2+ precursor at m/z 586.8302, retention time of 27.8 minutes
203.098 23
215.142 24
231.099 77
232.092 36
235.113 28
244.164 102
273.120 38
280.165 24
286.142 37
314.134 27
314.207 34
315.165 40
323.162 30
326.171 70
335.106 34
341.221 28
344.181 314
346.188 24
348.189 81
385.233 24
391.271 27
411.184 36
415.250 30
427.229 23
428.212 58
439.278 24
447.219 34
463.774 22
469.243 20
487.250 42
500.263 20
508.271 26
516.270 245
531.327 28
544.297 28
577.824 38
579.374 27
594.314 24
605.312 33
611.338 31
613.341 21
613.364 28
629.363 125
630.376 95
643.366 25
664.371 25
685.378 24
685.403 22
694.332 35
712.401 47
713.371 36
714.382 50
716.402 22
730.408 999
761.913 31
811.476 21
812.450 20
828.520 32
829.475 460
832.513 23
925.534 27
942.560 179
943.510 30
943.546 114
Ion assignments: 231.099 b2; 244.164 y2; 273.120 ANS internal; 314.207 LVT internal; 326.171 b3-H2O; 344.181 b3; 427.229 y4-H2O; 428.212 y4-NH3; 516.270 y5; 544.297 b5; 577.824 precursor-H2O++; 629.363 y6; 712.401 y7-H2O; 713.371 y7-NH3; 730.408 y7; 811.476 y8-H2O; 812.450 y8-NH3; 829.475 y8; 925.534 y9-NH3; 942.560 y9
Sequences that fit:
1) TELVTIANSPK - almost certain
Precursor error: +0.8 ppm | Matched intensity: 67% | Cleavages seen: 6 of 10 | Protein match: Probable peptidoglycan D,D-transpeptidase FtsI (ftsI, B8H0A0) | Protein's organism: Caulobacter vibrioides | Measured neutral mass: 1171.646 Da | Residues whose order the peaks leave open: T1-E2, A7-S9, P10-K11

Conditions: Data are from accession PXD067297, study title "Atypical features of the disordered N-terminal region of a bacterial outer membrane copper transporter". Sample organism: Caulobacter vibrioides NA1000. Digestion was done with trypsin. MS instrument: timsTOF Pro.